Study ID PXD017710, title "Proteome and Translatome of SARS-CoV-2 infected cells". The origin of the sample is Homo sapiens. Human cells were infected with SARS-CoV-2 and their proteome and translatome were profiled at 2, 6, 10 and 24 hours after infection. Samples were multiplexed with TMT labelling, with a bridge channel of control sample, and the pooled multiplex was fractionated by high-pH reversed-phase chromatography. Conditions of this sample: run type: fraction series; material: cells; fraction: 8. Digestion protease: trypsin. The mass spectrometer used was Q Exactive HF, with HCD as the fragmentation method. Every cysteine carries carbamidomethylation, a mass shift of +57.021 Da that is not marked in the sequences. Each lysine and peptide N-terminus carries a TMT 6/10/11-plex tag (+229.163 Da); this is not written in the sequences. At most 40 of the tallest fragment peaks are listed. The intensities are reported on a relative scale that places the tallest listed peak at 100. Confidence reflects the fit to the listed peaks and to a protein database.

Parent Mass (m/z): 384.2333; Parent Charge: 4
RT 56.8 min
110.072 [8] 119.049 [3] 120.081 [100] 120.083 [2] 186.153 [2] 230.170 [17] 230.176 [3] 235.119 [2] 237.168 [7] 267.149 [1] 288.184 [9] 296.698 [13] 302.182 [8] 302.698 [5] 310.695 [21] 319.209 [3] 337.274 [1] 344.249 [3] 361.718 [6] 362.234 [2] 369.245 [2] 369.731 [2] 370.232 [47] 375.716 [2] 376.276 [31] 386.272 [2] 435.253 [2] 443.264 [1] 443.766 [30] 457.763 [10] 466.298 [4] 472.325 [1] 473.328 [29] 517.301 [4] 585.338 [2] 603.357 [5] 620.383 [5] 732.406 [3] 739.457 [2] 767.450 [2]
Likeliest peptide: RPHFFFPK (confidence 0.99)
Molecular formula: C71[13C]8H114N16[15N]2O13 | Monoisotopic mass: 1532.9022 Da | Explained intensity: 63% | Bond coverage: 6 of 7 | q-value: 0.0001 | Source protein: Clusterin (CLU, P10909) | Measured neutral mass: 1532.904 Da
Ion assignments:
110.072 [8][imm(H)] 119.049 [3][?] 120.081 [100][imm(F)] 120.083 [2][?] 186.153 [2][?] 230.170 [17][intact tag] 230.176 [3][?] 235.119 [2][internal-PH] 237.168 [7][y2 2+] 267.149 [1][?] 288.184 [9][?] 296.698 [13][?] 302.182 [8][b3-NH3 2+] 302.698 [5][?] 310.695 [21][b3 2+] 319.209 [3][?] 337.274 [1][?] 344.249 [3][?] 361.718 [6][?] 362.234 [2][?] 369.245 [2][?] 369.731 [2][?] 370.232 [47][?] 375.716 [2][b4-NH3 2+] 376.276 [31][y1] 386.272 [2][b1] 435.253 [2][?] 443.264 [1][?] 443.766 [30][?] 457.763 [10][b5 2+] 466.298 [4][b2-NH3] 472.325 [1][?] 473.328 [29][y2] 517.301 [4][?] 585.338 [2][?] 603.357 [5][b3-NH3] 620.383 [5][b3] 732.406 [3][?] 739.457 [2][a4] 767.450 [2][b4]